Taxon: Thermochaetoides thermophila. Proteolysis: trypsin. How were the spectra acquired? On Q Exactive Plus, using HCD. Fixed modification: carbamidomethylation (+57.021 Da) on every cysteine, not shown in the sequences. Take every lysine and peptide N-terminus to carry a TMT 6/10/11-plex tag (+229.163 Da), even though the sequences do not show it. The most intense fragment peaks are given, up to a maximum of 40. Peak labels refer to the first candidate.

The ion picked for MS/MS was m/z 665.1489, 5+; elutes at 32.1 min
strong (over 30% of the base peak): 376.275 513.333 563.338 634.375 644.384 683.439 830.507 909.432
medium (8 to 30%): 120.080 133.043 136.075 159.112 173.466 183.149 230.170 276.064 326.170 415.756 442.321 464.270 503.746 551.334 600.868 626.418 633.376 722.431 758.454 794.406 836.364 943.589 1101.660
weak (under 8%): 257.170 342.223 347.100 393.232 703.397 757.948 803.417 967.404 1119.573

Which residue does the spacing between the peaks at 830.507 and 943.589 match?
Peak-to-peak difference 113.082; matches leucine or isoleucine (L/I), residue mass 113.084.

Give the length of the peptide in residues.
Residues: 28.

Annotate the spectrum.
120.080 imm F, 133.043 imm C(cam), 136.075 imm Y, 230.170 tag ion, 257.170 y2 2+, 276.064 internal CD, 326.170 internal DPI, 342.223 y4 2+, 347.100 internal ACD, 376.275 y1, 393.232 b1, 415.756 y5 2+, 464.270 b2, 513.333 y2, 551.334 y8 2+, 563.338 b3, 600.868 y9 2+, 626.418 y3, 634.375 b4, 644.384 y10 2+, 683.439 y4, 722.431 y12 2+, 757.948 y13 2+, 758.454 y13 2+ isotope, 794.406 b5, 830.507 y5, 909.432 b6, 943.589 y6, 1101.660 y8, 1119.573 b8

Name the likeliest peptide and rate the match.
YAVACDPIDGSSNLDAGVSVGTIFGIHK
Certainty: very high

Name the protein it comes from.
Fructose-1,6-bisphosphatase (CTHT_0042460, G0SAJ0, Chaetomium thermophilum), residues 123 to 150.